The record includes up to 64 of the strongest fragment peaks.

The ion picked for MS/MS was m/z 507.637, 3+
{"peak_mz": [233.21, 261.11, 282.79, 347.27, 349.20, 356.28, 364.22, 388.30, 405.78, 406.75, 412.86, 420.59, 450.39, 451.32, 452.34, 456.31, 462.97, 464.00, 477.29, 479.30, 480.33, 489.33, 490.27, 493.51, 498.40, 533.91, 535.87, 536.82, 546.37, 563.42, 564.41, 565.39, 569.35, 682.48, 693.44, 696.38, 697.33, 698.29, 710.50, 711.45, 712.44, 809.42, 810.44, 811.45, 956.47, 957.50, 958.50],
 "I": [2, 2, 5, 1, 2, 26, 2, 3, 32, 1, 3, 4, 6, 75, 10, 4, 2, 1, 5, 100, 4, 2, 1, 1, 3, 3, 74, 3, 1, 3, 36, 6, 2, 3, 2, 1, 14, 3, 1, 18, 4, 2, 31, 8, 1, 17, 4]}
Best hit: (+304.21)-DNYLFLK(+304.21) - almost certain
Mods: a TMTpro tag on the N-terminus and a TMTpro tag on K7
Chemical formula: C60[13C]14H115N11[15N]4O18
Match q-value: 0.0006
Taxon: Homo sapiens
Fragment assignments:
- 282.79: y_2 2+
- 356.28: y_3 2+
- 405.78: b_4 2+
- 412.86: y_4 2+
- 451.32: y_1
- 452.34: y_1 13C
- 479.30: b_5 2+
- 535.87: b_6 2+
- 564.41: y_2
- 565.39: y_2 13C
- 697.33: b_3
- 698.29: b_3 13C
- 711.45: y_3
- 712.44: y_3 13C
- 810.44: b_4
- 811.45: b_4 13C
- 957.50: b_5
- 958.50: b_5 13C

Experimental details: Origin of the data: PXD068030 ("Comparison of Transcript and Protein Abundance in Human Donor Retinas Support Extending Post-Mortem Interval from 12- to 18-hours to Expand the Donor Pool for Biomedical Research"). The specimen is from Homo sapiens. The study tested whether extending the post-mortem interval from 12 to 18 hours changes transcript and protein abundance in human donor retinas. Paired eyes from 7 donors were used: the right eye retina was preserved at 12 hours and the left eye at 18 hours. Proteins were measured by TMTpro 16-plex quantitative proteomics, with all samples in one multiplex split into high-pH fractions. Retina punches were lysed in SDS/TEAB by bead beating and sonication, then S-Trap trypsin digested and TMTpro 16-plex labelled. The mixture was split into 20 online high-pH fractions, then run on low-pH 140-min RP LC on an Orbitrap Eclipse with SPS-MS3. Sample details: material: retina (macular punch inferior to fovea); mixed in multiplex: post-mortem interval 12 h and 18 h, 7 donors; fraction: high pH fraction 31% acetonitrile. Proteins were cut into peptides with trypsin. Note that the data were acquired on Orbitrap Eclipse with CID fragmentation. Fragments were measured at unit resolution, so match them within 0.5 m/z.